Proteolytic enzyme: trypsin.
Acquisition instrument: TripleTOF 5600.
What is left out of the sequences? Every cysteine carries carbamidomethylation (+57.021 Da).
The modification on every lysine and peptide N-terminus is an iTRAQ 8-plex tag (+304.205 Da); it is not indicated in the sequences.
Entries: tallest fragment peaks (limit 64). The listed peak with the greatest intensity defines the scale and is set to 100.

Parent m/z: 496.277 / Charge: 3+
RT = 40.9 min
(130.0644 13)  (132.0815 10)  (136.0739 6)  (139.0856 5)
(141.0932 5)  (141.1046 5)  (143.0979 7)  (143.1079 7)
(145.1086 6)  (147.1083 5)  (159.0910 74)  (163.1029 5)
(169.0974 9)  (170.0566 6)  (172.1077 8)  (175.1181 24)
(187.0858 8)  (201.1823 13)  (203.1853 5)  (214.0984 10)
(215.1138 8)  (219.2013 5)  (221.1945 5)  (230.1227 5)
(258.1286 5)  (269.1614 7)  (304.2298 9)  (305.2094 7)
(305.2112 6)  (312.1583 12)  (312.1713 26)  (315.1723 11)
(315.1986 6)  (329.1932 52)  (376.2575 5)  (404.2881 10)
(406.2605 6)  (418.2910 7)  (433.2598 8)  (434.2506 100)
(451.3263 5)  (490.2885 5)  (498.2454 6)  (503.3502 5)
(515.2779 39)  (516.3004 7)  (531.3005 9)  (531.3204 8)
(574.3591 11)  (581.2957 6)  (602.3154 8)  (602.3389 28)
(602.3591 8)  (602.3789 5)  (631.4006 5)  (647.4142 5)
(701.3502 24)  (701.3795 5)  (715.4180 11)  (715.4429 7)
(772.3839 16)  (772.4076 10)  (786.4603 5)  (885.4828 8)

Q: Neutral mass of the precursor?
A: With 1.00728 as the proton mass, (m/z − 1.00728) × 3 = 1485.809 Da.

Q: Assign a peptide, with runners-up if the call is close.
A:
1. EPAIAWWPGR [confident]

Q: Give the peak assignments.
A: 175.1181 y1 +R, 329.1932 y3 +PG, 515.2779 y4 +W, 701.3502 y5 +W, 772.3839 y6 +A, 885.4828 y7 +I, 434.2506 b1 +E, 531.3005 b2 +P, 602.3389 b3 +A, 715.4180 b4 +I, 786.4603 b5 +A, 215.1138 y2-NH3, 312.1713 y3-NH3, 498.2454 y4-NH3, 406.2605 a1, 574.3591 a3, 169.0974 internal-PA, 159.0910 imm W, 305.2112 cleaved tag

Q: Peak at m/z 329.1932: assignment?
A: That peak, m/z 329.1932, is y3: the last 3 residues (PGR), charge 1+.

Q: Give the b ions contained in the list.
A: b1, b2, b3, b4 and b5.

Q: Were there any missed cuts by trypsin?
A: Count: 0.